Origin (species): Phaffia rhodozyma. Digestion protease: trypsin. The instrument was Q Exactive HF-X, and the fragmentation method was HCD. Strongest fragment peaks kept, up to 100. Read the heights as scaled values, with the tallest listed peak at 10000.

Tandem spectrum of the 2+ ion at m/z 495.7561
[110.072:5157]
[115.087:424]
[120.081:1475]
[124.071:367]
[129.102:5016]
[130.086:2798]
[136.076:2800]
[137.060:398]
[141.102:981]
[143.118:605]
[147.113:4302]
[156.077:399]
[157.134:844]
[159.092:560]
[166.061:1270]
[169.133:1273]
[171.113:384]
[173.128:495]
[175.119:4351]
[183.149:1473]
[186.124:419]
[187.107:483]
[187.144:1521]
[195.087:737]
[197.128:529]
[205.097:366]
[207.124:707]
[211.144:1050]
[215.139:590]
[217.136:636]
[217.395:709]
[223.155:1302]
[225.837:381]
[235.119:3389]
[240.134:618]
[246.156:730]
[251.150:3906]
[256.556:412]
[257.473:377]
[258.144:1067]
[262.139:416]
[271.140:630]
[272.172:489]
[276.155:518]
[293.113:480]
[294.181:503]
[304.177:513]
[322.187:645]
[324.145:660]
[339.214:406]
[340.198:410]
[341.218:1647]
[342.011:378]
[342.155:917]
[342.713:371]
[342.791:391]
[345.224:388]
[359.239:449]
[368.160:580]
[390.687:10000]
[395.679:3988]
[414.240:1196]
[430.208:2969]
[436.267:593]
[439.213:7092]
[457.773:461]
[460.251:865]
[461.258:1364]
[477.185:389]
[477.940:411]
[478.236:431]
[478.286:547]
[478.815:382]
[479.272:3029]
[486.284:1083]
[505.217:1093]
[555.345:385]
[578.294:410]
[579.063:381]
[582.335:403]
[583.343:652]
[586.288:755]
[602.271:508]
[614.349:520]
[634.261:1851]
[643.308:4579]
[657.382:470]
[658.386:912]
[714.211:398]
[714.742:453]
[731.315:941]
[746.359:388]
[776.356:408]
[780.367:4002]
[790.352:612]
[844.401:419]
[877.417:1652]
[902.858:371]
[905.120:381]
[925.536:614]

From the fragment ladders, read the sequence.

At charge 2+, a precursor m/z of 495.7561 gives a neutral mass of 989.498 Da.

The y series is read from the C-terminus and starts from water plus a proton (19.018):
y1 147.113: +128.095 = K
y2 276.155: +129.042 = E
y4 586.288: +310.133 = a gap (could be F + Y, in either order)
y5 643.308: +57.020 = G
y6 780.367: +137.059 = H
y7 877.417: +97.050 = P
From the last y ion to the whole peptide (MH+): 113.09 = L/I

b series, reading in from the N-terminus, initial value a proton (1.007):
b2 211.144: +210.137 = a gap (could be L/I + P, in either order)
b? 844.401: +633.257 = residues not identified by this step
Whole peptide (MH+, less water) minus the last b ion: 128.09 = K

What the steps support is LPHG{310.133}EK; they leave the rest open. Each L may be isoleucine.

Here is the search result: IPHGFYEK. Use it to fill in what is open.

310.133 Da is FY, whose residues add up to 310.132.
Whole peptide: calculated 989.497 Da, measured 989.498.

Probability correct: 0.99
Assigned peaks:
ion	m/z
immonium H	110.072
immonium F	120.081
y1-H2O+	129.102
y1-NH3+	130.086
immonium Y	136.076
y1+	147.113
a2+	183.149
HG internal	195.087
GF internal	205.097
PH-CO internal	207.124
b2+	211.144
PH internal	235.119
y2-H2O+	258.144
y2+	276.155
YE internal	293.113
HGF internal	342.155
GFY internal	368.160
y6++	390.687
y7-H2O++	430.208
HGFY internal	505.217
y4+	586.288
PHGFY internal	602.271
y5+	643.308
PHGFYE internal	731.315
y6+	780.367
b7+	844.401
y7+	877.417